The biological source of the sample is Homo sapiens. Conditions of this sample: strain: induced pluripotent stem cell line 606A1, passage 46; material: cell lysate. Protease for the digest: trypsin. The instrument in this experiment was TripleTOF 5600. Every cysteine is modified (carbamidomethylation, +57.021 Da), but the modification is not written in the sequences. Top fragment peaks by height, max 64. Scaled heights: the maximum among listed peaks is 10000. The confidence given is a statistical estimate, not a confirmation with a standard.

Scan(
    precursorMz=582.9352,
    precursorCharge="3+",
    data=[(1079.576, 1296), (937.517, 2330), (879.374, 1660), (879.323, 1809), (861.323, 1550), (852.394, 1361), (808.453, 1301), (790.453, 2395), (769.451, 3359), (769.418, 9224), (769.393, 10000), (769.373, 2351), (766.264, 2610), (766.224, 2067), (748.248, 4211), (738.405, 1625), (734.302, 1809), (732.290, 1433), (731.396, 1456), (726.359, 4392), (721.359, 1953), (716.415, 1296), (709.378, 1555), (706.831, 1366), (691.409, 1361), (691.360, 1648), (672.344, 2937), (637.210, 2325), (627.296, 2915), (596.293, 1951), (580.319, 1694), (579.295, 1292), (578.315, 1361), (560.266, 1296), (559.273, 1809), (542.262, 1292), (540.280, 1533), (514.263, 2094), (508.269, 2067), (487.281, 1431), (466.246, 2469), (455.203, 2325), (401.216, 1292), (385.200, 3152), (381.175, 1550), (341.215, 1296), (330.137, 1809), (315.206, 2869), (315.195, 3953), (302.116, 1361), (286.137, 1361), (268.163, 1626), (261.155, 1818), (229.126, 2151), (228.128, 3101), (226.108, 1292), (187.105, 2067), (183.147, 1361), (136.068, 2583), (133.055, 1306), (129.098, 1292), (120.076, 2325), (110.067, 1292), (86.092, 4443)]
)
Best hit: SDDDGFEIVPIEDPAK (prob. 0.90)
Mods: none; Share of listed intensity explained: 20%; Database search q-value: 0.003; Protein match: pre-rRNA 2'-O-ribose RNA methyltransferase FTSJ3 (FTSJ3, Q8IY81); Precursor neutral mass: 1745.784 Da
Explained peaks: y3 (315.206), y5 (559.273), y6 (672.344), y7 (769.418), b6 (637.210), b7 (766.264), b8 (879.323), b7-H2O (748.248), b8-H2O (861.323)